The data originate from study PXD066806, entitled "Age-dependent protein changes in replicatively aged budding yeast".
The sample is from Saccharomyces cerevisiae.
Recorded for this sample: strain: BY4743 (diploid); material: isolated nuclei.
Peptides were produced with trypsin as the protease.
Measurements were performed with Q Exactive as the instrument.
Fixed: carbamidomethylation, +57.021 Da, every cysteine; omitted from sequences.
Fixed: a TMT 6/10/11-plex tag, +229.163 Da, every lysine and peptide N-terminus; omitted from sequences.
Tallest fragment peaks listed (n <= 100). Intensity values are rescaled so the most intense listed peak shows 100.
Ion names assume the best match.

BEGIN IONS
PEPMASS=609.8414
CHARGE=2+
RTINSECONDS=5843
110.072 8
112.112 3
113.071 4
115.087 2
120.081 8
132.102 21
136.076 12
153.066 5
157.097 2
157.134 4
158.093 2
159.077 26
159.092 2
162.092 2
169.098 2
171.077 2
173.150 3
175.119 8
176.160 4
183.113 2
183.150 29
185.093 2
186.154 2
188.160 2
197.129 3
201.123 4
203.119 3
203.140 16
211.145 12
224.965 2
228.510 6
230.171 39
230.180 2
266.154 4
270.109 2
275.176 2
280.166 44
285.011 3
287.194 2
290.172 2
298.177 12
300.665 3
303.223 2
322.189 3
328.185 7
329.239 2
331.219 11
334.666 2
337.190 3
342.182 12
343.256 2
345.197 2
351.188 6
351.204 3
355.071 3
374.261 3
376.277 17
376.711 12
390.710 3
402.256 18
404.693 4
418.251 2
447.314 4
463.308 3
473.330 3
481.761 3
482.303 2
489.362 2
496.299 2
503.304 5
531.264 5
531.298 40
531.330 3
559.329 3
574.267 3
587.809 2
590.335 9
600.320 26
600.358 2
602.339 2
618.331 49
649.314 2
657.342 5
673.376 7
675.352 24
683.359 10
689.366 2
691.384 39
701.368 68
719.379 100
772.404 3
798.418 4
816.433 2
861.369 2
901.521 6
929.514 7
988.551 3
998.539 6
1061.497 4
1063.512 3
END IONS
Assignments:
m/z 132.10: y1
m/z 159.08: SA internal
m/z 183.11: LS-H2O internal
m/z 183.15: PL-CO internal
m/z 201.12: LS internal
m/z 203.14: y2
m/z 211.15: PL internal
m/z 230.17: cleaved tag
m/z 280.17: PLS-H2O internal
m/z 290.17: y3
m/z 298.18: PLS internal
m/z 303.22: a1
m/z 331.22: b1
m/z 374.26: a2
m/z 402.26: b2
m/z 482.30: y5-H2O
m/z 503.30: a3
m/z 531.30: b3
m/z 590.34: a4
m/z 600.32: b4-H2O
m/z 618.33: b4
m/z 691.38: a5
m/z 701.37: b5-H2O
m/z 719.38: b5
m/z 798.42: b6-H2O
m/z 816.43: b6
m/z 901.52: a7
m/z 929.51: b7
m/z 998.54: b8-H2O
Candidate: TAESTPLSAL
Chance of being right: 99%
Mods: only the fixed ones
Chemical formula: C50[13C]4H92N11[15N]O19
Calculated monoisotopic mass: 1217.6706 Da
Share of listed intensity explained: 67%
Bond coverage: 9 of 9
Organism: Saccharomyces cerevisiae
Specificity: one end was not made by the enzyme
Order not shown by the fragments: none